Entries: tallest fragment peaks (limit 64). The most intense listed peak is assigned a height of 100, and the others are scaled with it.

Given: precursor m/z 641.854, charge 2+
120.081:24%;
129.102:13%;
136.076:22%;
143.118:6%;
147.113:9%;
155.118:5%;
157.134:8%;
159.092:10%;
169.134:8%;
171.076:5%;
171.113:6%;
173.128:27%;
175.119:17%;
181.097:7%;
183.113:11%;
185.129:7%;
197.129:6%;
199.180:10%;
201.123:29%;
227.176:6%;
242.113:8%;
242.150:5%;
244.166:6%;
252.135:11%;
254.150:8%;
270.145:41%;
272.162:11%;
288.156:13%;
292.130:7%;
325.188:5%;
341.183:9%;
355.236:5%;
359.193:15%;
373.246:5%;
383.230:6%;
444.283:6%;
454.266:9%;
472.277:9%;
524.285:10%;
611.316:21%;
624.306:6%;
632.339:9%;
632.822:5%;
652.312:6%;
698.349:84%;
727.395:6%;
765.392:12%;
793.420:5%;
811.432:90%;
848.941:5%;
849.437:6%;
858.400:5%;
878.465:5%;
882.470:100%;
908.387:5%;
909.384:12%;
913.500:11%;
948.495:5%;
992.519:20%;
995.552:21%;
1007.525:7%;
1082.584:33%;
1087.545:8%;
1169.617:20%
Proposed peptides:
1. LSSLALSSFTTR - 99%
Mods: none; Molecular formula: C56H95N15O19; Monoisotopic mass: 1281.6929 Da; Share of listed intensity explained: 67%; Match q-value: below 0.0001; Protein: Phospholipid-transporting ATPase ID (ATP8B2, P98198); Position in protein: 1168-1179; Taxon: Homo sapiens; Observed mass: 1281.693 Da; Order taken from the database: F9-T11
Matched peaks: 882.470 -> y8, 811.432 -> y7, 698.349 -> y6, 270.145 -> b3-H2O, 1082.584 -> y10, 201.123 -> b2, 173.128 -> a2, 120.081 -> imm. F, 995.552 -> y9, 611.316 -> y5, 1169.617 -> y11, 175.119 -> y1, 359.193 -> int. SSLA, 288.156 -> b3, 272.162 -> int. SLA, 183.113 -> b2-H2O, 524.285 -> y4, 472.277 -> b5, 454.266 -> b5-H2O, 157.134 -> int. LA-CO, 254.150 -> int. SLA-H2O, 185.129 -> int. LA, 383.230 -> b4-H2O, 444.283 -> a5, 793.420 -> y7-H2O

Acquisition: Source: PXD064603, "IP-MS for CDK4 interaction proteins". Sample organism: Homo sapiens. Proteolysis was carried out with trypsin. These are HCD spectra acquired on Orbitrap Fusion Lumos.